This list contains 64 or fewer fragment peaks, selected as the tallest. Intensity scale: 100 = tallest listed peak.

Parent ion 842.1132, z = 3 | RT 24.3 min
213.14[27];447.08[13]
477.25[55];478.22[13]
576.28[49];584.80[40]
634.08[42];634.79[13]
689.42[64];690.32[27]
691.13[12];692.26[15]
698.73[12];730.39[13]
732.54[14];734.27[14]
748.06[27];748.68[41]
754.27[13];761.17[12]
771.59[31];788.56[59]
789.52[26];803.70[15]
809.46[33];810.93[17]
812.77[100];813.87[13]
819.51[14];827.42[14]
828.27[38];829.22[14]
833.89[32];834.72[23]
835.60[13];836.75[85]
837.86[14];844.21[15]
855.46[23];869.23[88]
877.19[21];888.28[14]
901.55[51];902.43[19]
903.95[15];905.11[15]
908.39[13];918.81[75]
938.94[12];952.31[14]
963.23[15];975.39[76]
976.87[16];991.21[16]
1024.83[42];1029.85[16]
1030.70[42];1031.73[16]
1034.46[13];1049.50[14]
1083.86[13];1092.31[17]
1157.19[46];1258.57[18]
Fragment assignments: y5 (477.25), y6 +V (576.28), y7 +L (689.42), y8 +V (788.56), y9 +I (901.55), y10 +E (1030.70), y11(2+) +H (584.80), y12(2+) +V (634.08), y16(2+) (877.19), y18(2+) +DL (991.21), y19(2+) +S (1034.46), y20(2+) +D (1092.31), y21(3+) +E (771.59), y22(3+) +L (809.46), b2 +VL (213.14), b11 (1258.57), b13(2+) +VH (748.06), b15(2+) +EI (869.23), b16(2+) +V (918.81), b17(2+) +L (975.39), b18(2+) +V (1024.83), b14(2+) or y15(2+) (812.77), y5 iso1 (478.22), y7 iso1 (690.32), y8 iso1 (789.52), y9 iso1 (902.43), y10 iso1 (1031.73)
Sequence: VLEDSDLKKDDVHEIVLVGGSTR, very high
Modified residues: none; Calculated mass: 2523.3180 Da; Precursor mass error: -0.1 ppm; Explained intensity: 61%; Backbone bonds with an ion: 14 of 22; From protein: Heat shock 70 kDa protein C (hsp-3, P27420); Position in protein: 350-372; Species: Caenorhabditis elegans; Neutral mass: 2523.318 Da

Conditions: The biological material was derived from Caenorhabditis elegans. The study profiles the amyloid proteome of Caenorhabditis elegans, comparing wild-type (N2) worms with an mstr strain. Amyloids were enriched from young adult worms and analysed by bottom-up proteomics. Experimental condition: strain: N2; genotype: wild type; material: whole worms; time: young adult; extract: amyloid enrichment (water-recovered, NaCl-precipitated insoluble fraction). The proteins had been digested by trypsin. Which instrument and fragmentation? Orbitrap Fusion Lumos and HCD. Low-resolution MS/MS; allow 0.5 m/z on fragment masses.